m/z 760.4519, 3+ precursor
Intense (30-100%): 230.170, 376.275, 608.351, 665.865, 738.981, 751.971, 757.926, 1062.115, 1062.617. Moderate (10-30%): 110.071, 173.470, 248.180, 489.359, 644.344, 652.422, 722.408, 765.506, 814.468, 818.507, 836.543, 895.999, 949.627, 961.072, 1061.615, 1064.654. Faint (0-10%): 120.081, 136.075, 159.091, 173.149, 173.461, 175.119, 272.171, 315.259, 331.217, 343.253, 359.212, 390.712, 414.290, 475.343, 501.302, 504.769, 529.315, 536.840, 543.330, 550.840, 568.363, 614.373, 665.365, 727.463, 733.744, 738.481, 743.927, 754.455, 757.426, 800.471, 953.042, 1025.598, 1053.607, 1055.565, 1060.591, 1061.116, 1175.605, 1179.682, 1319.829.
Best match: [TMT6plex]-EGIDK[TMT6plex]VDDIAIYLK[TMT6plex] (high)
Mods: a TMT 6/10/11-plex tag on the N-terminus, a TMT 6/10/11-plex tag on K5 and a TMT 6/10/11-plex tag on K14; Precursor mass error: -2.4 ppm; Bond coverage: 12 of 13; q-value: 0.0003; Protein's organism: Chaetomium thermophilum
Peaks accounted for:
| m/z | ion |
|---|---|
| 665.865 | b8++ |
| 608.351 | b7++ |
| 230.170 | intact tag |
| 757.926 | b10++ |
| 376.275 | y1+ |
| 814.468 | b11++ |
| 652.422 | y3+ |
| 949.627 | y6+ |
| 722.408 | b9++ |
| 818.507 | y10++ |
| 644.344 | b4+ |
| 836.543 | y5+ |
| 489.359 | y2+ |
| 765.506 | y4+ |
| 1064.654 | y7+ |
| 895.999 | b12++ |
| 961.072 | y13++ |
| 136.075 | imm(Y) |
| 754.455 | parent-H2O+++ |
| 359.212 | b1+ |
| 550.840 | b6++ |
| 529.315 | b3+ |
| 1179.682 | y8+ |
| 501.302 | b5++ |
| 331.217 | a1+ |

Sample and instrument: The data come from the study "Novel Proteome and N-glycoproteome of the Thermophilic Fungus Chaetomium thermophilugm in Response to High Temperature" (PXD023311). Sample species: Thermochaetoides thermophila. Sample conditions: strain: CGMCC 3.17990; material: mycelium; medium: CCM medium; time: 3 days growth; temperature: 30, 50 and 55 °C mixed in one TMT set; fraction: 18. Enzymatic digestion was performed using trypsin. The mass spectrometer used was Q Exactive Plus, with HCD as the fragmentation method.